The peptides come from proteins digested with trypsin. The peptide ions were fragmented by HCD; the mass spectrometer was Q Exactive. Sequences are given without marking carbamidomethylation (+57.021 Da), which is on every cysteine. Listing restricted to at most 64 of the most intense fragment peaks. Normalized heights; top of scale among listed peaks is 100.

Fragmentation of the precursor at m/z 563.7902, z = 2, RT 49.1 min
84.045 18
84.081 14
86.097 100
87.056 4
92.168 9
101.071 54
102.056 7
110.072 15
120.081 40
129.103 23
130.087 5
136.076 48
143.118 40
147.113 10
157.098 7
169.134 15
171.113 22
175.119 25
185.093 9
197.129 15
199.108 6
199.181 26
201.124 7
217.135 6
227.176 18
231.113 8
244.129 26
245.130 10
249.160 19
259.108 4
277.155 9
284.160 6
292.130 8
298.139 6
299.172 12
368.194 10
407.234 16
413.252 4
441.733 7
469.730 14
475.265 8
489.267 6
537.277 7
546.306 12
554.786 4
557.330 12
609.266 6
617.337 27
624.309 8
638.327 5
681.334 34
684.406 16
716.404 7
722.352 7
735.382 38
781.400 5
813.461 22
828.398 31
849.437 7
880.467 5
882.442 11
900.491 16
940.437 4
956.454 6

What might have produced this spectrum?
{"GLQFGSSFQR": 0.99}

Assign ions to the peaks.
84.05 Imm-Q-NH3; 86.10 Imm-L/I; 101.07 Imm-Q; 120.08 Imm-F; 143.12 a2; 171.11 b2; 175.12 y1; 292.13 FGS internal; 299.17 b3; 469.73 y8-H2O 2+; 537.28 y4; 554.79 prec-H2O 2+; 624.31 y5; 681.33 y6; 828.40 y7; 956.45 y8
Looks chimeric with: LLSPVAAASAAR (2+, m/z 563.84): 227.18 b2; 475.27 y5; 617.34 y7; 716.40 y8; 813.46 y9; 900.49 y10